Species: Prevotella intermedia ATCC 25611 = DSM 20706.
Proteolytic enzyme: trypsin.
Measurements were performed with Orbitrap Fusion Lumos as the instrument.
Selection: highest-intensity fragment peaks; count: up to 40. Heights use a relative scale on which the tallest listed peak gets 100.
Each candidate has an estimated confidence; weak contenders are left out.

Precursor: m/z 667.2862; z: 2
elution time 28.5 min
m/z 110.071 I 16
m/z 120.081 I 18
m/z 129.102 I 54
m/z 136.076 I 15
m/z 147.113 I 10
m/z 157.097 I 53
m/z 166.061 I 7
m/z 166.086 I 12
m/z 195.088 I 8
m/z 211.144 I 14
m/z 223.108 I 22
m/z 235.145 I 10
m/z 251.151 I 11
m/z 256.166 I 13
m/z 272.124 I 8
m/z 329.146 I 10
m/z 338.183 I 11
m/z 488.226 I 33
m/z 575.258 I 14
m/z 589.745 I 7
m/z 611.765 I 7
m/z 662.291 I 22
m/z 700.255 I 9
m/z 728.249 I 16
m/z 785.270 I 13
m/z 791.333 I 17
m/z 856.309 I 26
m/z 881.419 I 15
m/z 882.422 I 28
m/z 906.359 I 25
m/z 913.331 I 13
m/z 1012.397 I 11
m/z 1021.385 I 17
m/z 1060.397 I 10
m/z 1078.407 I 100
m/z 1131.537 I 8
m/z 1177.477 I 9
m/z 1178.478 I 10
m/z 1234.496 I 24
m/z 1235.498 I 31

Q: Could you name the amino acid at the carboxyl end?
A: Phenylalanine (F).

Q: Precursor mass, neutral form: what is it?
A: Evaluating 2 × (m/z − 1.00728) gives 1332.558 Da.

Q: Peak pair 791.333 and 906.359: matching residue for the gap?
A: The separation is 115.026, consistent with aspartate (D) at residue mass 115.027.

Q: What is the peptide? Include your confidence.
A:
#1 VGVGDDESSHGAGF [99%]

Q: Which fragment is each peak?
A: 1078.407 (y11), 129.102 (a2), 157.097 (b2), 488.226 (y5), 1235.498 (y13+i), 906.359 (y9), 1234.496 (y13), 662.291 (y7), 223.108 (y2), 120.081 (F immonium), 1021.385 (y10), 791.333 (y8), 110.071 (H immonium), 575.258 (y6), 256.166 (b3), 166.086 (y1), 329.146 (internal-GVGD), 1060.397 (y11-H2O), 1178.478 (y12+i), 1177.477 (y12), 195.088 (internal-HG), 272.124 (internal-VGD)

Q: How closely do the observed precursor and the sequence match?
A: The calculated m/z comes out at 667.2864, for an error of -0.3 ppm.